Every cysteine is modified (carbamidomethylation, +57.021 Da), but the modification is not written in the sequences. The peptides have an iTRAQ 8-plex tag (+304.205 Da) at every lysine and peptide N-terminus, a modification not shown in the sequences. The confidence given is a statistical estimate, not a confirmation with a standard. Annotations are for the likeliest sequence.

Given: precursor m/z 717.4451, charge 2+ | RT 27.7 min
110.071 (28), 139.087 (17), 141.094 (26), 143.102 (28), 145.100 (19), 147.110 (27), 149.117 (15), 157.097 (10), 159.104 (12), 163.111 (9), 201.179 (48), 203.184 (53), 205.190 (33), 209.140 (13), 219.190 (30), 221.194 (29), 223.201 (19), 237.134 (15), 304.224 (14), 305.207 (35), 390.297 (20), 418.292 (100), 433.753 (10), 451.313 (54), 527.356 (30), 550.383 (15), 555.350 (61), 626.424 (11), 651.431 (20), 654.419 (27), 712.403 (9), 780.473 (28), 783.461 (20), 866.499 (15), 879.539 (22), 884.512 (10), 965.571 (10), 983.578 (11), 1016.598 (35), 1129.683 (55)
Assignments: 451.313 -> y1 +K | 550.383 -> y2 +V | 651.431 -> y3 +T | 780.473 -> y4 +E | 879.539 -> y5 +V | 1016.598 -> y6 +H | 418.292 -> b1 +L | 555.350 -> b2 +H | 654.419 -> b3 +V | 783.461 -> b4 +E | 884.512 -> b5 +T | 983.578 -> b6 +V | 866.499 -> b5-H2O | 433.753 -> b5-H2O++ | 965.571 -> b6-H2O | 390.297 -> a1 | 527.356 -> a2 | 626.424 -> a3 | 209.140 -> int(HV-CO) | 237.134 -> int(HV) | 110.071 -> immonium H
Best hit: LHVETVK
Reliability: almost certain
Modifications: only the fixed ones | Elemental formula: C51[13C]14H112N16[15N]2O17 | Matched intensity: 53% | Bonds covered: 6 of 6 | Observed mass: 1432.876 Da

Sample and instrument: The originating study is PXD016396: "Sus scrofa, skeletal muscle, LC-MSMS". Sample origin: Sus scrofa domesticus. Sample details: run type: fraction series; strain: Duroc x Landrace x Large White crossbred; material: longissimus dorsi skeletal muscle; multiplexed diets: control (1.31% lysine), lysine deficiency (0.83% lysine), lysine rescue, pooled reference; fraction: 12. Protein cleavage by trypsin. Peptides were fragmented with HCD and the spectra were recorded on Orbitrap Fusion.